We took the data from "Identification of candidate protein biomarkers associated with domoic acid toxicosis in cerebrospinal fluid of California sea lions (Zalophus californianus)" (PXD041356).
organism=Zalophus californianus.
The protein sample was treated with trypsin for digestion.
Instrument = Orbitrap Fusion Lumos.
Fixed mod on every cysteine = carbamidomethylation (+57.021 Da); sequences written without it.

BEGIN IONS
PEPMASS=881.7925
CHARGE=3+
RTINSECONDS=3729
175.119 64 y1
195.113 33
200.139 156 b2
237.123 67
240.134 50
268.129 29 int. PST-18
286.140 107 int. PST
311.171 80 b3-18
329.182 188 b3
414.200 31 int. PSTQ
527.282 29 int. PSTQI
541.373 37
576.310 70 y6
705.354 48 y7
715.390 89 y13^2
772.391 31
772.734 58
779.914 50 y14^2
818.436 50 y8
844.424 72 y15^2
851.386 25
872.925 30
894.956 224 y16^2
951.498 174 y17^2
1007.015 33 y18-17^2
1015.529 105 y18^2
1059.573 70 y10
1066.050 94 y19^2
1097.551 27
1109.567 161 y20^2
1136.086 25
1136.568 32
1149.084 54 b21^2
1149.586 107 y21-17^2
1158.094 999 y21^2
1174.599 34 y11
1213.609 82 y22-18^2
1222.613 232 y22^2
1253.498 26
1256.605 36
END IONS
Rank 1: AKEPSTQITEEVRDQLLEASAATR
Estimated confidence: almost certain, 99%
Alternatives: none
Mods: none | Precursor mass error: +1.7 ppm | Matched intensity: 88% | Bonds covered: 17 of 23 | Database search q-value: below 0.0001 | Protein: Inositol 1,4,5-trisphosphate receptor (ITPR1, A0A6J2CFP8) | Residues: 1900-1923 | Species: Zalophus californianus | Order not shown by the fragments: A1-K2, V12-R13, Q15-L16, A19-A21, A22-T23